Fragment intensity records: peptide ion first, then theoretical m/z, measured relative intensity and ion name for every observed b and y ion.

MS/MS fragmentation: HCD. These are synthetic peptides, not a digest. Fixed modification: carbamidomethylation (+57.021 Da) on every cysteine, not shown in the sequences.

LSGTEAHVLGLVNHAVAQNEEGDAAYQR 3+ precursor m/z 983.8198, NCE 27
peak 750.402 100 b(15) 2+
peak 799.936 83 b(16) 2+
peak 1351.587 58 y(12)
peak 1078.030 50 y(20) 2+
peak 608.315 42 y(5)
peak 714.883 42 b(14) 2+
peak 795.400 42 b(8)
peak 835.455 42 b(17) 2+
peak 1021.488 42 y(19) 2+
peak 899.484 33 b(18) 2+
peak 1152.492 33 y(10)
peak 1196.094 33 y(22) 2+
peak 1450.656 33 y(13)
peak 696.331 25 b(7)
peak 780.363 25 y(7)
peak 908.484 25 b(9)
peak 909.406 25 y(8)
peak 1127.564 25 y(21) 2+
peak 1280.550 25 y(11)
peak 829.880 17 y(15) 2+
peak 956.505 17 b(19) 2+
peak 1021.027 17 b(20) 2+
peak 1038.449 17 y(9)
peak 1171.572 17 b(23) 2+
peak 1177.658 17 b(12)
peak 1231.612 17 y(23) 2+
peak 1291.700 17 b(13)
peak 1521.693 17 y(14)
peak 175.119 8 y(1)
peak 466.241 8 y(3)
peak 886.901 8 y(16) 2+
peak 965.505 8 b(10)
peak 1085.548 8 b(21) 2+

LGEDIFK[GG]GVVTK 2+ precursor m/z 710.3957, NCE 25
peak 892.525 100 y(7)
peak 503.319 60 y(5)
peak 653.854 55 y(11) 2+
peak 415.182 45 b(4)
peak 347.229 40 y(3)
peak 248.160 39 y(2)
peak 745.457 35 y(6)
peak 1120.636 35 y(9)
peak 917.473 33 b(7)
peak 1073.563 32 b(9)
peak 1172.631 32 b(10)
peak 625.343 30 y(10) 2+
peak 1005.609 27 y(8)
peak 147.113 20 y(1)
peak 528.266 20 b(5)
peak 300.155 18 b(3)
peak 1273.679 14 b(11)
peak 171.113 13 b(2)
peak 675.335 13 b(6)
peak 1306.700 9 y(11)
peak 560.822 8 y(9) 2+

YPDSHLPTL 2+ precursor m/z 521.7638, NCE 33
peak 330.202 100 y(3)
peak 440.232 62 y(8) 2+
peak 713.325 60 b(6)
peak 233.150 37 y(2)
peak 600.241 37 b(5)
peak 132.102 30 y(1)
peak 879.457 25 y(8)
peak 443.286 13 y(4)
peak 782.404 13 y(7)
peak 261.123 9 b(2)
peak 357.166 8 b(6) 2+
peak 405.693 6 b(7) 2+
peak 667.377 5 y(6)
peak 456.217 4 b(8) 2+
peak 463.182 4 b(4)
peak 300.624 3 b(5) 2+
peak 376.150 3 b(3)
peak 580.345 3 y(5)